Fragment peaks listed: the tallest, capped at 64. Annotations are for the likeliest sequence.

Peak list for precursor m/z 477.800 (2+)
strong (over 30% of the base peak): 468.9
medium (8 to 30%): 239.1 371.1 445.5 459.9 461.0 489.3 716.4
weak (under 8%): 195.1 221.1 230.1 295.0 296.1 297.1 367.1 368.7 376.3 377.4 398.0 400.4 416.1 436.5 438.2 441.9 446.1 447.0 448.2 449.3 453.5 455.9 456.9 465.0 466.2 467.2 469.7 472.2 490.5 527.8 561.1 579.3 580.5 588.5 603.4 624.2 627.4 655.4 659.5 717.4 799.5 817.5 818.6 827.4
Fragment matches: 221.1 = b2-H2O, 239.1 = b2, 367.1 = b4, 376.3 = y1, 438.2 = a5, 466.2 = b5, 467.2 = b5 isotope, 468.9 = precursor-H2O++, 489.3 = y2, 490.5 = y2 isotope, 579.3 = b6, 580.5 = b6 isotope, 588.5 = y3, 716.4 = y5, 717.4 = y5 isotope, 817.5 = y6, 818.6 = y6 isotope
Shortlist:
1) HTGAVLK[TMT6plex] 0.99
PTMs: a TMT 6/10/11-plex tag on K7 | Molecular formula: C40[13C]4H76N11[15N]O11 | Intensity explained: 61% | Bond coverage: 5 of 6 | Source protein: Dolichyl-diphosphooligosaccharide--protein glycosyltransferase subunit 1 (RPN1, P04843) | Location: 252-258 | Taxon: Homo sapiens | Precursor neutral mass: 953.585 Da

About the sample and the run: Sample species: Homo sapiens. Conditions of this sample: strain: SH-SY5Y; material: cell lysate; extract: streptavidin enrichment of probe-labelled proteins. The protease here was trypsin. Instrument used: Orbitrap Fusion Lumos. Fragmentation used: CID. Fragment tolerance: 0.5 m/z.